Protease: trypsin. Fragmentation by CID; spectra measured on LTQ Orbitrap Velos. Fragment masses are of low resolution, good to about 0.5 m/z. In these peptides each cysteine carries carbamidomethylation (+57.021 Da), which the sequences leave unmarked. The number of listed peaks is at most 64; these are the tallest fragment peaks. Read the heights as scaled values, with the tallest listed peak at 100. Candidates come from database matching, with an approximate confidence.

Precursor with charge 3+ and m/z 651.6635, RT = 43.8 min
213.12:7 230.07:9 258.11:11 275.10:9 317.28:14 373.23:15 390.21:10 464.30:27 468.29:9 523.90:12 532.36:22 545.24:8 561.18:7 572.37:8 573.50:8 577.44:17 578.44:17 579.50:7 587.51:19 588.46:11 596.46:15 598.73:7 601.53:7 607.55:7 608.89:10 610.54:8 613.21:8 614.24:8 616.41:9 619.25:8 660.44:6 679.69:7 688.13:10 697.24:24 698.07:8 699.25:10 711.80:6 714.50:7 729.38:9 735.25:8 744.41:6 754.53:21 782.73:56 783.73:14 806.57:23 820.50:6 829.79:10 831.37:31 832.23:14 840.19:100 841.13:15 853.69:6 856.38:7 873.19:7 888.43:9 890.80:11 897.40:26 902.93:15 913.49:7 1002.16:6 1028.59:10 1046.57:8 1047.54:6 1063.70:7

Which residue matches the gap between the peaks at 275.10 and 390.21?
Gap 115.11: aspartate (D), residue mass 115.03.

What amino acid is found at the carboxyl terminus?
Residue: lysine (K).

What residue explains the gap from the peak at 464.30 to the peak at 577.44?
Measured gap 113.14 versus residue mass 113.08: a match to leucine or isoleucine (L/I).

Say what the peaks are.
317.28 → y3 +GLK
464.30 → y4 +F
577.44 → y5 +I
806.57 → y7 +TK
468.29 → y8^2 +K
1063.70 → y9 +E
532.36 → y9^2
697.24 → y12^2 +SLE
782.73 → y14^2 +GN
840.19 → y15^2 +D
897.40 → y16^2 +N
275.10 → b2 +CN
390.21 → b3 +D
561.18 → b5 +GN
258.11 → b2-NH3
373.23 → b3-NH3
744.41 → b7-NH3

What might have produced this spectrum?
{"CNDGNSLEEKTKIFGLK": 0.99}